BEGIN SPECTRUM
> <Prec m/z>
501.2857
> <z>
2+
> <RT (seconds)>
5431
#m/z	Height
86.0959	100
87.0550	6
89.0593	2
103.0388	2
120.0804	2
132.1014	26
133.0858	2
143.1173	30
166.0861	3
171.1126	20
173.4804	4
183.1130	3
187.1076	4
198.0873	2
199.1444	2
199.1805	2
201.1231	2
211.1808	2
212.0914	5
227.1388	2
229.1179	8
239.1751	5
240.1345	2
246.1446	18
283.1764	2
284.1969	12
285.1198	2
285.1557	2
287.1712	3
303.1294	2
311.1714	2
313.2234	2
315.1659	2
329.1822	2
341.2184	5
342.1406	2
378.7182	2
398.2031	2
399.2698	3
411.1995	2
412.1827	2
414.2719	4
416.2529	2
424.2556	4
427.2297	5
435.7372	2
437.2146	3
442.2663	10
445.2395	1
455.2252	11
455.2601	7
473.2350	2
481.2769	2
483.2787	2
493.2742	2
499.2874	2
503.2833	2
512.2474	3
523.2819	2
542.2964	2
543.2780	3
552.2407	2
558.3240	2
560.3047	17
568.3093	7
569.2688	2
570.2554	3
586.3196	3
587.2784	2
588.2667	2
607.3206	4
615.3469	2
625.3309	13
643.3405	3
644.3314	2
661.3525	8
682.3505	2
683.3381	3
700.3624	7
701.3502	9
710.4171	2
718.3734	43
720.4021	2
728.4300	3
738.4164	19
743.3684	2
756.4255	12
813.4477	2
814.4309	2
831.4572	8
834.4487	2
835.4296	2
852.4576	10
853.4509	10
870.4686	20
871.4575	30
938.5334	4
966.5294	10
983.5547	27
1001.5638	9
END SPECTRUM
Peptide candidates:
1) GLLGTGSGLNL (confident, 99%)
Modifications: none; Chemical formula: C43H76N12O15; Calculated mass: 1000.5553 Da; Cleavages seen: 9 of 10; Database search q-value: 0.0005; Observed mass: 1000.557 Da
Identified fragments: y1 (132.1014); y2 (246.1446); y4 (416.2529); y5 (503.2833); y6 (560.3047); y7 (661.3525); y8 (718.3734); y9 (831.4572); b2 (171.1126); b3 (284.1969); b4 (341.2184); b5 (442.2663); b6 (499.2874); b7 (586.3196); b8 (643.3405); b9 (756.4255); b10 (870.4686); y2-NH3 (229.1179); y6-H2O (542.2964); y6-NH3 (543.2780); y7-NH3 (644.3314); y8-H2O (700.3624); y8-NH3 (701.3502); y9-H2O (813.4477); y9-NH3 (814.4309); b5-H2O (424.2556); b6-H2O (481.2769); b7-H2O (568.3093); b8-H2O (625.3309); b9-H2O (738.4164); b10-H2O (852.4576); a2 (143.1173); a4 (313.2234); a5 (414.2719); a7 (558.3240); a8 (615.3469); a9 (728.4300); parent (1001.5638); int. GLN (285.1557); int. GTGS (303.1294); int. GSGL (315.1659); int. LGTG (329.1822); Imm-L/I (86.0959); Imm-N (87.0550)

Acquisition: Organism: Homo sapiens. Recorded for this sample: run type: fraction series; strain: SK-N-MC expressing HLA-A*02:01; material: cells; health: Ewing sarcoma; treatment: untreated; extract: HLA class I peptides (bb7.2 immunoprecipitation); fraction: 8. A protease was not used on the sample before the peptides were measured. Mass spectrometer used: Orbitrap Fusion.